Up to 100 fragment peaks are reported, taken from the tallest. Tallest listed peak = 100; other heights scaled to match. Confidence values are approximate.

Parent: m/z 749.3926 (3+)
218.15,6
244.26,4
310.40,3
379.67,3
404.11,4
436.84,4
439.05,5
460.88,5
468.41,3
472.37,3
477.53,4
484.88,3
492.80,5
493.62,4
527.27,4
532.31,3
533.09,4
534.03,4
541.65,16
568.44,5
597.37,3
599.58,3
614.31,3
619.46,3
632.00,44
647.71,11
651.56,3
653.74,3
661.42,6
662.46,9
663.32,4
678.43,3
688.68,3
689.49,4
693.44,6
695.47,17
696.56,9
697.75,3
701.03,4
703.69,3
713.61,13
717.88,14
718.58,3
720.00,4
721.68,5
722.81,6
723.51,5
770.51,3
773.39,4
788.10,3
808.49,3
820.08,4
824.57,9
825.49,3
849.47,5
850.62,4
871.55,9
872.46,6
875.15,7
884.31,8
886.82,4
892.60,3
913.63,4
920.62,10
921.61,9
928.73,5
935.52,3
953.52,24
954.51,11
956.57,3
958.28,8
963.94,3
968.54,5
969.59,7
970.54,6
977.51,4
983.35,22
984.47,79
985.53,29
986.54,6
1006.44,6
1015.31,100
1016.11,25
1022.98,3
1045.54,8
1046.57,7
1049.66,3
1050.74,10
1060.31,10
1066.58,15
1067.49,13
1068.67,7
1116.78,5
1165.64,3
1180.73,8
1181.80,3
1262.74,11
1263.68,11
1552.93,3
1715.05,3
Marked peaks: y2 +AK 218.15 | y6 695.47 | y7 +E 824.57 | y8 +E 953.52 | y9 +L 1066.58 | y10 +V 1165.64 | y11 +P 1262.74 | y11(2+) 632.00 | y12(2+) +I 688.68 | y17(3+) 662.46 | b5 661.42 | b8 +PLI 984.47 | b8(2+) 492.80 | b9(2+) +P 541.65 | b10 +V 1180.73 | b11(2+) +L 647.71 | b14 +EEY 1715.05 | b17(2+) +KAD 1015.31 | y6-17 678.43 | y8-18 935.52 | a8 956.57 | b7 or y15(2+) 871.55 | y6 M+1 696.56 | y7 M+1 825.49 | y8 M+1 954.51 | b8 M+1 985.53 | b10 M+1 1181.80
Hits:
  M[Oxidation]DELRPLIPVLEEYKADAK (prob. 0.99)
Modified residues: oxidation on M1 | Formula: C100H164N24O32S | Monoisotopic mass: 2245.1664 Da | Mass error: -4.6 ppm | Bond coverage: 11 of 18 | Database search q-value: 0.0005 | Measured neutral mass: 2245.156 Da

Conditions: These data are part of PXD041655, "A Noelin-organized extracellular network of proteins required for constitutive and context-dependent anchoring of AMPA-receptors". Species in the dataset: Mus musculus and Rattus norvegicus. The proteins were cleaved with trypsin. MS2 fragmentation method: CID. Fragments were measured at unit resolution, so match them within 0.5 m/z.